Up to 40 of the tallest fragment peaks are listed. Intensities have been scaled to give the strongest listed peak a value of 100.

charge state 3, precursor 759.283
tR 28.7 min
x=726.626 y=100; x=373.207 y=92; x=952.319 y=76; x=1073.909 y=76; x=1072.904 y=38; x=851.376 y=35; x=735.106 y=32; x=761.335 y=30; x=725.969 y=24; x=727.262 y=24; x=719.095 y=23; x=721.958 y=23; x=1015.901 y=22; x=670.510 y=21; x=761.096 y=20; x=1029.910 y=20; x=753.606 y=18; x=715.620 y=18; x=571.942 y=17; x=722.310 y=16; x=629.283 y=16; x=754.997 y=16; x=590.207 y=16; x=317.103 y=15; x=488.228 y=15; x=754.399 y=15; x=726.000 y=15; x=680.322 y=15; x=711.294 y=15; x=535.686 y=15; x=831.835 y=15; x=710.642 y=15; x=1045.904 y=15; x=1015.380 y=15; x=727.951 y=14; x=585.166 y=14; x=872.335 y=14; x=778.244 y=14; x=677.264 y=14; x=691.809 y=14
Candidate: MDDDSY(ph)SHHSGLEYADPEK (speculative, 30%) or MDDDS(ph)YSHHSGLEYADPEK (speculative, 25%) or MDDDSYSHHS(ph)GLEYADPEK (speculative, 15%) or MDDDSYS(ph)HHSGLEYADPEK (speculative, 10%)
Species: Homo sapiens; Precursor neutral mass: 2274.827 Da
Explained peaks under the best match: y3 373.207, y4 488.228, y7 851.376, y12(2+) 691.809, y17(2+) 1015.380, y17(3+) 677.264, y18(2+) 1072.904, b16(2+) 952.319, p-98(3+) 726.626, p-17(3+) 753.606

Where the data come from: Species sampled: Homo sapiens. Proteins were cut into peptides with trypsin. MS instrument: autoflex.